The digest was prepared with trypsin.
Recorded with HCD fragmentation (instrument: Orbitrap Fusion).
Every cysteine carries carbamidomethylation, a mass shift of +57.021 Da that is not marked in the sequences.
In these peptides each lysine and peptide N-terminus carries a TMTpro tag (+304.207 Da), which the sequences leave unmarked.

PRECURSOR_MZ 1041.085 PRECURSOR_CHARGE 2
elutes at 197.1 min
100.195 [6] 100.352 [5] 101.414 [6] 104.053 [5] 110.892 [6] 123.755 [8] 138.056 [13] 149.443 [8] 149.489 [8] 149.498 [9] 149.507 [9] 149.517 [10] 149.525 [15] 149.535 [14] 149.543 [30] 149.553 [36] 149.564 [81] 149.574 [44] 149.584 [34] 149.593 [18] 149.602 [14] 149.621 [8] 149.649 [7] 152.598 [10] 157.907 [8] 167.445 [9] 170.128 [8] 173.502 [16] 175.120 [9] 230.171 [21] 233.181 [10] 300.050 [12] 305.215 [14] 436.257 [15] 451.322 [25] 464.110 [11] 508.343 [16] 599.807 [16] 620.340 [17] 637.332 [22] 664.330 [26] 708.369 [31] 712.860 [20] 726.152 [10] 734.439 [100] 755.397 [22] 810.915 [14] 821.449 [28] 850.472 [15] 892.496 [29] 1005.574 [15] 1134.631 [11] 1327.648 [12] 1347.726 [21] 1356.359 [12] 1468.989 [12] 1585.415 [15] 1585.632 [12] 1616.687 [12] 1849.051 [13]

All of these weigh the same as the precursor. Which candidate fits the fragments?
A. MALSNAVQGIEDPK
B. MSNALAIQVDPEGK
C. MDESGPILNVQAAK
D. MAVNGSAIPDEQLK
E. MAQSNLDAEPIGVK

B
How many b and y ions match? 4 for A, 10 for B, 2 for C, 2 for D and 2 for E.

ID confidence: almost certain
Marked peaks:
104.053 → imm M
305.215 → tag ion
436.257 → b1
451.322 → y1
508.343 → y2
637.332 → b3
708.369 → b4
734.439 → y4
821.449 → b5
892.496 → b6
1005.574 → b7
1347.726 → b10